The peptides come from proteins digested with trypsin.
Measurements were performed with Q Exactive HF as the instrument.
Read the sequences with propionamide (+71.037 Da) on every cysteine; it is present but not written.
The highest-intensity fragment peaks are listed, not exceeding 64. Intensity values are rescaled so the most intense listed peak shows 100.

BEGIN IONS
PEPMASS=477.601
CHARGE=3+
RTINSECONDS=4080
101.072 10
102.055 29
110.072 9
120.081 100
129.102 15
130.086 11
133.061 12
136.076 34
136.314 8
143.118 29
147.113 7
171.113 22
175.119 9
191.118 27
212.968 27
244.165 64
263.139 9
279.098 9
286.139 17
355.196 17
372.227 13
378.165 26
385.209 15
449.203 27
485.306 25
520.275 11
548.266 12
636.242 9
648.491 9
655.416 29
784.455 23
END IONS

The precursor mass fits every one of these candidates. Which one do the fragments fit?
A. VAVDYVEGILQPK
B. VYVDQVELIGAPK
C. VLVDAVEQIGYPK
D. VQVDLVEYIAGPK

Chosen: A (VAVDYVEGILQPK).

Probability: 99%
Fragment annotation: 101.072 (imm(Q)) | 102.055 (imm(E)) | 129.102 (y1-H2O) | 130.086 (y1-NH3) | 136.076 (imm(Y)) | 143.118 (a2) | 147.113 (y1) | 171.113 (b2) | 244.165 (y2) | 263.139 (YV internal) | 279.098 (DY internal) | 286.139 (AVD internal) | 355.196 (y3-NH3) | 372.227 (y3) | 378.165 (VDY internal) | 385.209 (b4) | 449.203 (AVDY internal) | 485.306 (y4) | 520.275 (a5) | 548.266 (b5) | 655.416 (y6) | 784.455 (y7)